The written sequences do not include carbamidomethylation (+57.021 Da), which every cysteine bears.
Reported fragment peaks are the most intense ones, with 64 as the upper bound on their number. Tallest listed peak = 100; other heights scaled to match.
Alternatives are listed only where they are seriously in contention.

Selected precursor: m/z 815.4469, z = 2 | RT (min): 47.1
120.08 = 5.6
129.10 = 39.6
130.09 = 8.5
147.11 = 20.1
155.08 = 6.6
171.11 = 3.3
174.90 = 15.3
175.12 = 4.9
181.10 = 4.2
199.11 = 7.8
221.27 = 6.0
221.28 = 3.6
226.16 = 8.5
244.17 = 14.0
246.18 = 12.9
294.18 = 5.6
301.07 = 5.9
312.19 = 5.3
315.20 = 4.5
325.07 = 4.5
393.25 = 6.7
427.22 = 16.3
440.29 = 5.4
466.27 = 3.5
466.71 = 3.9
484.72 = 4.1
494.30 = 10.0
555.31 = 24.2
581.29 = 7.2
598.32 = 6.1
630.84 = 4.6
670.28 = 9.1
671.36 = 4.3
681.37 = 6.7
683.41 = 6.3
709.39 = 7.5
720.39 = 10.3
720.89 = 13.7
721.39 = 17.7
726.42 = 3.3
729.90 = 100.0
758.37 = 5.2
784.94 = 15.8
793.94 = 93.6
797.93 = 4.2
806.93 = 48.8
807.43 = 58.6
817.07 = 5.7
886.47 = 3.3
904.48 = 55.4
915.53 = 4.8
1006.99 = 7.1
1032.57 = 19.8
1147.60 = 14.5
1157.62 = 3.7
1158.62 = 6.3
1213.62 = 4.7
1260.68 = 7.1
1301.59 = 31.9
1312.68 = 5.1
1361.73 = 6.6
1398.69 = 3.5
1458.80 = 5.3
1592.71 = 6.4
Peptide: [+43.0058]-KPTLDKPSPETFVK
Certainty: confident, 99%
Not ruled out: none close
Calculated monoisotopic mass: 1628.8774 Da
Precursor error: +1.1 ppm
Explained intensity: 66%
Cleavages seen: 12 of 13
Source protein: Very-long-chain 3-oxoacyl-CoA reductase (HSD17B12, Q53GQ0)
Position in protein: 244-257
Organism: Homo sapiens
Precursor neutral mass: 1628.879 Da
Annotated peaks: imm F at 120.08; y1-H2O at 129.10; y1-NH3 at 130.09; y1 at 147.11; internal-PT-CO at 171.11; internal-PT-H2O at 181.10; internal-PT at 199.11; internal-KP at 226.16; y2 at 246.18; internal-PTL-H2O at 294.18; internal-PTL at 312.19; y3 at 393.25; internal-PTLD at 427.22; b4-NH3 at 466.27; y4 at 494.30; internal-PTLDK at 555.31; b5-NH3 at 581.29; b5 at 598.32; y11(2+) at 630.84; y12(2+) at 681.37; b6-NH3 at 709.39; y6 at 720.39; y13-H2O(2+) at 720.89; y13-H2O(2+)+i at 721.39; b6 at 726.42; y13(2+) at 729.90; parent-NH3(2+) at 806.93; y7 at 807.43; y8-H2O at 886.47; y8 at 904.48; y9 at 1032.57; y10 at 1147.60; y11 at 1260.68; y12 at 1361.73; y13 at 1458.80

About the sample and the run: The sample material stems from Homo sapiens. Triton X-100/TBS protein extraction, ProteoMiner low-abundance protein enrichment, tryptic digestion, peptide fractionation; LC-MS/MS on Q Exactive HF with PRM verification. The sample: material: bladder tissue; method: LC-MS/MS, Q Exactive HF. Digestion protease: trypsin. Dissociation method: HCD.